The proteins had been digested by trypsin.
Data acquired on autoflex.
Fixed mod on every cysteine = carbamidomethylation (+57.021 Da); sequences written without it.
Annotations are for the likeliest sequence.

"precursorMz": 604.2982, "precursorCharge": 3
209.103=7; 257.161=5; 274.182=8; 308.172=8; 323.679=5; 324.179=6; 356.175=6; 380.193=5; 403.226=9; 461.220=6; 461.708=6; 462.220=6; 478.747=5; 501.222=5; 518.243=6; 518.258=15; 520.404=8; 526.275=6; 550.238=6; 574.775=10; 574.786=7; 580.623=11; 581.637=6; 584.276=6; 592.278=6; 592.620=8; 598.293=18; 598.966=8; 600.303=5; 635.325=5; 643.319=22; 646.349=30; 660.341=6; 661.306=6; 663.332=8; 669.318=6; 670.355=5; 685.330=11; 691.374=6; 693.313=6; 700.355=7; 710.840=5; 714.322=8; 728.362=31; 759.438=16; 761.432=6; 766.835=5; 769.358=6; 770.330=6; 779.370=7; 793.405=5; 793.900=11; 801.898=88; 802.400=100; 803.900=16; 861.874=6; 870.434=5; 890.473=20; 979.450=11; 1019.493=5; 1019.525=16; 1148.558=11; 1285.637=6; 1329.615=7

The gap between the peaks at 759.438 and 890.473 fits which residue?
The gap comes to 131.035. The residue that fits is methionine (M), residue mass 131.040.

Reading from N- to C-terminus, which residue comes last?
Arginine, R.

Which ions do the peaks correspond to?
802.400,y13++ M+1
801.898,y13++
728.362,y12++
646.349,y5
643.319,y10++
890.473,y7
598.293,precursor-H2O+++
759.438,y6
1019.525,y8
518.258,y4
580.623,y14+++
1148.558,y9
403.226,y3
663.332,b6
308.172,int(GIH)
574.786,y9++
209.103,b2
769.358,b13++
461.220,b8++
526.275,b5
1285.637,y10
356.175,b3
380.193,int(IHE)
870.434,y14++
323.679,y5++
257.161,y2-NH3
501.222,y4-NH3

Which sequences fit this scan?
AHFGIHEEMLKDEVR
ID confidence: almost certain, 99%